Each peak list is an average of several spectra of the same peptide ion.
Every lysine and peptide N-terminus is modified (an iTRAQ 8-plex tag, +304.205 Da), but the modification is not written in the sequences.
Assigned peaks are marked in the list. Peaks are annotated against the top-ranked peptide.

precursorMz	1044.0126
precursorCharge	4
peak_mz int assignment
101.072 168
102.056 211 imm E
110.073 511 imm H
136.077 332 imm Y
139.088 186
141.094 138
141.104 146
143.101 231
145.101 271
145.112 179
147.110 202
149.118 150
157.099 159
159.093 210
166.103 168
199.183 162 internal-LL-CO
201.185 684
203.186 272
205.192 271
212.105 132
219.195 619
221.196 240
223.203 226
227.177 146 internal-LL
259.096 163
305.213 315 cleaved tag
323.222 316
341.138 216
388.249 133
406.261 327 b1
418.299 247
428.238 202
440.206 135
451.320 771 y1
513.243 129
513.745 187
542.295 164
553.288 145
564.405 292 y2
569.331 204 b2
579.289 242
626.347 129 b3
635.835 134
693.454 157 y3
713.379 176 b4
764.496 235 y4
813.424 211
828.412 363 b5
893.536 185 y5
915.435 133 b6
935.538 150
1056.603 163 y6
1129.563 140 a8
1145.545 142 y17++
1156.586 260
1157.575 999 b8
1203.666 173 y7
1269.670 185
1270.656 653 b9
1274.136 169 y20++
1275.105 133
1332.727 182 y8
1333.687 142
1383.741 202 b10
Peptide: TYGSN(+0.98)SELLLGN(+0.98)AGTVSDLGEDFGHEFYEAELK
Match probability: 0.99
Other contenders: none close
Mods: deamidation on N5 and deamidation on N12; Chemical formula: C171[13C]14H278N42[15N]2O65; Monoisotopic mass: 4172.0211 Da; Matched intensity: 48%; Protein's organism: Escherichia coli; Residues the ladder does not order: E7-L8, G11-A13, G14-V16, S17-H25

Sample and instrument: Sample from Escherichia coli. Fragmentation technique: HCD.